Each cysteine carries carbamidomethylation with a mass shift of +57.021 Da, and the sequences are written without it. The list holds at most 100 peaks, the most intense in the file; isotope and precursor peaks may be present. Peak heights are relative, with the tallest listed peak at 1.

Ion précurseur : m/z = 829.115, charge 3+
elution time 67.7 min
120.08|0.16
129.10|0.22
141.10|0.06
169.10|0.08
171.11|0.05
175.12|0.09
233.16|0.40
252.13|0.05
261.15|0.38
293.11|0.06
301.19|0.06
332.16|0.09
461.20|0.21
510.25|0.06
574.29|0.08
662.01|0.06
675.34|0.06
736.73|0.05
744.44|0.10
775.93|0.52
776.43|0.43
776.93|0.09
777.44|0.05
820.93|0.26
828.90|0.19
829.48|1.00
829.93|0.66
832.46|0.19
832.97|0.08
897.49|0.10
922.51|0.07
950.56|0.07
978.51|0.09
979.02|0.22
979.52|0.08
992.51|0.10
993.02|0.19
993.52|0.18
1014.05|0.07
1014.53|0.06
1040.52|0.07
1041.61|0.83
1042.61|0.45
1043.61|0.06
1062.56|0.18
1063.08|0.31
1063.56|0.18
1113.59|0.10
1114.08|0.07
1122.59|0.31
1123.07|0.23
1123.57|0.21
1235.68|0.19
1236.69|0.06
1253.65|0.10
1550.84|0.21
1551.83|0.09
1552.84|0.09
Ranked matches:
* IFTPAYELPFAGHPTVGAAVSLAR - 90%
Modifications: none
Elemental formula: C117H177N29O31
Monoisotopic mass: 2484.3165 Da
Intensity explained: 47%
Cleavages seen: 9 of 23
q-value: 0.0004
Source protein: Phenazine biosynthesis protein, PhzF family (BruAb1_1370, Q57CD3)
Measured neutral mass: 2484.323 Da
Stretches of unproven order: I1-T3, Y6-E7, P9-A11, G12-H13, P14-V16, G17-A23
Fragment ions:
* 120.08 = imm F
* 141.10 = int PA-28
* 169.10 = int PA
* 171.11 = int AV
* 175.12 = y1
* 233.16 = a2
* 293.11 = int YE
* 332.16 = int PAY
* 461.20 = int PAYE
* 574.29 = int PAYEL
* 675.34 = b6-18
* 744.44 = y8
* 775.93 = y16^2+
* 776.43 = y16^2+ 13C
* 776.93 = y16^2+ 13C2
* 832.46 = y17^2+
* 978.51 = y19^2+
* 1014.05 = y20^2+
* 1014.53 = b9-18
* 1041.61 = y11
* 1042.61 = y11 13C
* 1043.61 = y11 13C2
* 1062.56 = y21^2+
* 1235.68 = y13
* 1236.69 = y13 13C
* 1550.84 = y16
* 1551.83 = y16 13C
* 1552.84 = y16 13C2

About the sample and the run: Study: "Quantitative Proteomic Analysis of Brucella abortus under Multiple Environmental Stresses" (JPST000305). Biological source: Brucella abortus. Conditions of this sample: strain: 104-M; material: cells. The peptides result from digestion with trypsin. Run on Q Exactive.